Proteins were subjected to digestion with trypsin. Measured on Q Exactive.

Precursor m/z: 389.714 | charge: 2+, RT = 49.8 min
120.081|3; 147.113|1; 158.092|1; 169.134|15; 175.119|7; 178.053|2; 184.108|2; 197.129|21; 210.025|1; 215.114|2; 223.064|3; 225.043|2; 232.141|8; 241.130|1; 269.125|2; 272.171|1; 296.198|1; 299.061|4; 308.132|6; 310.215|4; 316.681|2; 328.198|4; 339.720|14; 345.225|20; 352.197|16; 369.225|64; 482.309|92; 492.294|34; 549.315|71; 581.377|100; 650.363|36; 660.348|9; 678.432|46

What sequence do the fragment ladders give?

The neutral mass is 777.413 Da for the 2+ precursor at m/z 389.714.

Starting from water plus a proton (19.018), the y series reads from the C-terminus:
y1 175.119: +156.101 = R
y2 232.141: +57.022 = G
y3 345.225: +113.084 = L/I
y4 492.294: +147.069 = F
y5 549.315: +57.021 = G
y6 650.363: +101.048 = T
Remaining mass between the last y ion and MH+: 128.06 = tentatively Q, or A + G, order unknown

Reading, N- to C-terminus: [gap 128.06]TGFLGR (unresolved stretches are given as masses). Mass does not tell L from I, so L stands for either.

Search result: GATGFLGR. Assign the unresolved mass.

GA weighs 128.059, for the gap of 128.06.
The peptide's calculated mass is 777.413 Da.

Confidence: 99%
Peaks accounted for:
y_5	549.315
y_6	650.363
y_4	492.294
y_3	345.225
y_7-H2O 2+	352.197
y_2	232.141
y_1	175.119
y_3-NH3	328.198
imm. F	120.081
b_4-H2O	269.125
y_2-NH3	215.114
y_6-H2O 2+	316.681
y_1-NH3	158.092